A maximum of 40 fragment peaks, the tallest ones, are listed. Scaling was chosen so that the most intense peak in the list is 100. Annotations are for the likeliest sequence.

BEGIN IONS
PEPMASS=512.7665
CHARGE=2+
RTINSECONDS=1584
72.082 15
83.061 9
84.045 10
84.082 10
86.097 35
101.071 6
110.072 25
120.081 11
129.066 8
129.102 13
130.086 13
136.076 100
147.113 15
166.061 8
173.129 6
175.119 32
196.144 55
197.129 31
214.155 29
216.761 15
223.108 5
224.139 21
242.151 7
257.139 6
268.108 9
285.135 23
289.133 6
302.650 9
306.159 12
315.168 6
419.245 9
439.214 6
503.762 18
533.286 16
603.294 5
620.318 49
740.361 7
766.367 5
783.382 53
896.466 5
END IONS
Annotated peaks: y1 175.12 | y2 306.16 | y3 419.25 | y4 533.29 | y5 620.32 | y6 783.38 | y7 896.47 | b2 242.15 | y2-NH3 289.13 | y5-NH3 603.29 | b2-H2O 224.14 | a1 101.07 | a2 214.16 | p-H2O 2+ 503.76 | SNL internal 315.17 | imm. Q-NH3 84.05 | imm. L/I 86.10 | imm. Y 136.08
Top candidate: QLYSNLMR - 0.99
Modifications: none; Explained intensity: 58%; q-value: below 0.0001; Precursor neutral mass: 1023.518 Da; Order taken from the database: none

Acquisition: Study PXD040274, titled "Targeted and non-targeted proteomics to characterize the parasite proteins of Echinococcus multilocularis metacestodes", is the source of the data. Species sampled: Echinococcus multilocularis. Enzyme used for proteolysis: trypsin. The data were collected using HCD fragmentation.